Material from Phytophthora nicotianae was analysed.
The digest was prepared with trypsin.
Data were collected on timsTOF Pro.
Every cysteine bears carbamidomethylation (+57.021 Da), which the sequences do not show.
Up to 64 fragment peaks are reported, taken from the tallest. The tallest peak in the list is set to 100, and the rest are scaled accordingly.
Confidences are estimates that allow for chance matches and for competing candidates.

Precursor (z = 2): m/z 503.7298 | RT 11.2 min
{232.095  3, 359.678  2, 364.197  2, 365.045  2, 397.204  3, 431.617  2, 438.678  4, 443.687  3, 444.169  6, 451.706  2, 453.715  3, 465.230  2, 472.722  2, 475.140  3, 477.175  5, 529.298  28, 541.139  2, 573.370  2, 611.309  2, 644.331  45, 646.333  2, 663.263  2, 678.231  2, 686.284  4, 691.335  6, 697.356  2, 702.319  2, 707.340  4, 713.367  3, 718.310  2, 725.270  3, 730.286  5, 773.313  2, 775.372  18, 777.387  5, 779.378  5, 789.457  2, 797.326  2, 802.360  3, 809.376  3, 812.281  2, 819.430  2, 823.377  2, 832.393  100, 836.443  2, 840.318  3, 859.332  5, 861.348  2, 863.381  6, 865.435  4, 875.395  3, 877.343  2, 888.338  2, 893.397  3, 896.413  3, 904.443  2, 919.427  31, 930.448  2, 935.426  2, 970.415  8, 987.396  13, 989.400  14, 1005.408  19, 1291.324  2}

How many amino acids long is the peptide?
Peptide length = 10 residues.

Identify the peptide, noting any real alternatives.
SSGMDPDGIK
Probability correct: 99%

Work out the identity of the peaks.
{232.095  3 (b3+), 359.678  2 (?), 364.197  2 (?), 365.045  2 (?), 397.204  3 (?), 431.617  2 (?), 438.678  4 (?), 443.687  3 (?), 444.169  6 (?), 451.706  2 (y9-NH3++), 453.715  3 (?), 465.230  2 (?), 472.722  2 (?), 475.140  3 (?), 477.175  5 (?), 529.298  28 (y5+), 541.139  2 (?), 573.370  2 (?), 611.309  2 (?), 644.331  45 (y6+), 646.333  2 (?), 663.263  2 (?), 678.231  2 (?), 686.284  4 (?), 691.335  6 (?), 697.356  2 (?), 702.319  2 (?), 707.340  4 (?), 713.367  3 (?), 718.310  2 (?), 725.270  3 (?), 730.286  5 (?), 773.313  2 (?), 775.372  18 (y7+), 777.387  5 (?), 779.378  5 (?), 789.457  2 (?), 797.326  2 (?), 802.360  3 (?), 809.376  3 (?), 812.281  2 (?), 819.430  2 (?), 823.377  2 (?), 832.393  100 (y8+), 836.443  2 (?), 840.318  3 (?), 859.332  5 (?), 861.348  2 (?), 863.381  6 (?), 865.435  4 (?), 875.395  3 (?), 877.343  2 (?), 888.338  2 (?), 893.397  3 (?), 896.413  3 (?), 904.443  2 (?), 919.427  31 (y9+), 930.448  2 (?), 935.426  2 (?), 970.415  8 (?), 987.396  13 (?), 989.400  14 (?), 1005.408  19 (?), 1291.324  2 (?)}

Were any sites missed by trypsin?
Missed sites: 0.